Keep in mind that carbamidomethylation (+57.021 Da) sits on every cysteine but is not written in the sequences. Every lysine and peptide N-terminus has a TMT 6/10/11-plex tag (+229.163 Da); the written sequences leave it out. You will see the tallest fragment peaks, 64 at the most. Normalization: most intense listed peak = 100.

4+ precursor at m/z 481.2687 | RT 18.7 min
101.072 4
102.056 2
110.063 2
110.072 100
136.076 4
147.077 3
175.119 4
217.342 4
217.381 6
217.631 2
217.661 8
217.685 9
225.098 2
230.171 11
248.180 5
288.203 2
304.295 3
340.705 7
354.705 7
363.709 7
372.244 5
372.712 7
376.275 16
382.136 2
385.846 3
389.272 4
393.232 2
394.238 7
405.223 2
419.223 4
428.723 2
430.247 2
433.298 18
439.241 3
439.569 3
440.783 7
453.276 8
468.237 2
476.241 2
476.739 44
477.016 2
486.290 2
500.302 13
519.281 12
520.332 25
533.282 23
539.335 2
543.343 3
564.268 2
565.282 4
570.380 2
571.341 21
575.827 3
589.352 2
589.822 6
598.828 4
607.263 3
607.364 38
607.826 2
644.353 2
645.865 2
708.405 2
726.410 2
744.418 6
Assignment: AAQAHEDIIHSSGK
Probability: 99%
Modified residues: only the fixed ones; Formula: C77[13C]8H138N22[15N]2O26; Precursor mass error: +1.8 ppm; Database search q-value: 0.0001; Protein: Quinone oxidoreductase (Cryz, Q6AYT0); Organism: Rattus norvegicus; Neutral mass: 1921.046 Da; Order not shown by the fragments: A1-A2
Peaks accounted for:
110.072 imm(H)
476.739 b7++
607.364 y4+
520.332 y3+
533.282 b8++
571.341 b4+
433.298 y2+
376.275 y1+
500.302 b3+
230.171 whole tag
363.709 y5-H2O++
354.705 b5++
372.712 y5++
744.418 y5+
589.822 b9++
372.244 b2+
419.223 b6++
598.828 y9-H2O++
101.072 imm(Q)
543.343 a4+
439.241 b10+++
607.826 y9++
382.136 int. HED
589.352 y4-H2O+
708.405 b5+
726.410 y5-H2O+
477.016 prec-NH3++++
102.056 imm(E)
225.098 int. HS

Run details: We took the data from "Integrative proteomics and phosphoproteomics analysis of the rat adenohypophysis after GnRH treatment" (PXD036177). The sample originates from Rattus norvegicus. Conditions of this sample: material: adenohypophysis; multiplexed conditions: negative control and GnRH (gonadorelin) treated. The peptides come from proteins digested with trypsin. Instrument: Q Exactive HF (fragmentation by HCD).